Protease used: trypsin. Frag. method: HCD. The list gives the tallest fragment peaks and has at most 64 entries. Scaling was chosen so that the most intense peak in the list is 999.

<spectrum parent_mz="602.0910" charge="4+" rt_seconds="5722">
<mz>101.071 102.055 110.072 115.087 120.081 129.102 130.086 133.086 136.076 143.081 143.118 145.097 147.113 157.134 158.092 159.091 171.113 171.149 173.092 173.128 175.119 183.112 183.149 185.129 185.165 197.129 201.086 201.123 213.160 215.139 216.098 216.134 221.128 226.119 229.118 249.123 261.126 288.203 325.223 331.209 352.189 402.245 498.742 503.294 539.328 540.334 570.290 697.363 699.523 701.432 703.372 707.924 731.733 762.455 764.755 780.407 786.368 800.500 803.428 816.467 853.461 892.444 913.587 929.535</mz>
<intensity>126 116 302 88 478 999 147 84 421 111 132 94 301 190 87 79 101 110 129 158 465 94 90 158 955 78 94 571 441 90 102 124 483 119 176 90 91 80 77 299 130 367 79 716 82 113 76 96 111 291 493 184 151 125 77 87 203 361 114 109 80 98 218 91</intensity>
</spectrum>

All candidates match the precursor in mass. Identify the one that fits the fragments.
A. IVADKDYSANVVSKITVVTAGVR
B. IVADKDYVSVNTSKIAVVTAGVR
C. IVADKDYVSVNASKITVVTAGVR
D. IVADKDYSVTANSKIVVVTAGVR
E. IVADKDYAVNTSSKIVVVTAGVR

The answer is D. b and y ions that find a matching peak: 9 for A, 9 for B, 9 for C, 13 for D and 11 for E.

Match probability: 99%
Identified fragments: 185.165 a2, 503.294 y5, 175.119 y1, 213.160 b2, 136.076 imm. Y, 402.245 y4, 800.500 y8, 331.209 y3, 701.432 y7, 913.587 y9, 707.924 y14++, 731.733 y21+++, 803.428 b15++, 892.444 b8, 158.092 y1-NH3, 764.755 y22+++